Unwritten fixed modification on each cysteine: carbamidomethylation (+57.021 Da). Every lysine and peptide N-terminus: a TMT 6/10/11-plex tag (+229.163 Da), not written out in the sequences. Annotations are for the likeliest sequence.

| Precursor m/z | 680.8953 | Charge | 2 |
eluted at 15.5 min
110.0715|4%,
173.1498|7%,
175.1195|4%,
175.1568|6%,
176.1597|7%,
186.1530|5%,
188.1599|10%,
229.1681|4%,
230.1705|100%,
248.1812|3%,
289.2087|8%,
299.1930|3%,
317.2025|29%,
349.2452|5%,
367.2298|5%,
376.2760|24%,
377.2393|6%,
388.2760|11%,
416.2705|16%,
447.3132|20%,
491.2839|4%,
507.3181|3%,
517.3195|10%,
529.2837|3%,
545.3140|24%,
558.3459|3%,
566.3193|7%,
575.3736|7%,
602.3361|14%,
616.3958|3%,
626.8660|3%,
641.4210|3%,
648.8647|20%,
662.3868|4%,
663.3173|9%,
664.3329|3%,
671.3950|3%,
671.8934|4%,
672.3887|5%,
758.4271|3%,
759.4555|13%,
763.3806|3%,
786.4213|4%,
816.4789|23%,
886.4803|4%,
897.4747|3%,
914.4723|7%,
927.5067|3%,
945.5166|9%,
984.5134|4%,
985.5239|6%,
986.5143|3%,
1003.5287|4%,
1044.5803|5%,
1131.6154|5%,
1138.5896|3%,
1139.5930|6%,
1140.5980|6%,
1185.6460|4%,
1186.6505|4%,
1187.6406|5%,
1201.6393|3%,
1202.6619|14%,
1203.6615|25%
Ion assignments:
| m/z | ion |
|---|---|
| 230.1705 | whole tag |
| 289.2087 | a1 |
| 317.2025 | b1 |
| 376.2760 | y1 |
| 388.2760 | a2 |
| 416.2705 | b2 |
| 447.3132 | y2 |
| 517.3195 | a3 |
| 545.3140 | b3 |
| 558.3459 | y3-17 |
| 575.3736 | y3 |
| 602.3361 | b4 |
| 671.8934 | precursor-18^2+ |
| 672.3887 | precursor-17^2+ |
| 758.4271 | a6 |
| 759.4555 | y5 |
| 786.4213 | b6 |
| 816.4789 | y6 |
| 886.4803 | a7 |
| 914.4723 | b7 |
| 927.5067 | y7-18 |
| 945.5166 | y7 |
| 985.5239 | b8 |
| 1044.5803 | y8 |
Interpretation: SVEGPSQAK, 99%
Mods: only the fixed ones; Calculated mass: 1359.7764 Da; Intensity explained: 61%; Protein match: Filamin-A (FLNA, P21333); Protein positions: 612-620; Protein's organism: Homo sapiens; Precursor neutral mass: 1359.776 Da; Termini: one end was not made by the enzyme; Stretches of unproven order: P5-S6

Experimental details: The sample under study is from Homo sapiens. Quantitative proteomics comparing synovial tissue from rheumatoid arthritis and osteoarthritis patients undergoing joint replacement. Patient samples were pooled into three groups per disease, TMT-labelled, combined into one multiplex and fractionated by high pH reversed phase; each run is one fraction of the mixed sample. The protein sample was treated with trypsin for digestion. Peptides were fragmented with HCD and the spectra were recorded on Q Exactive.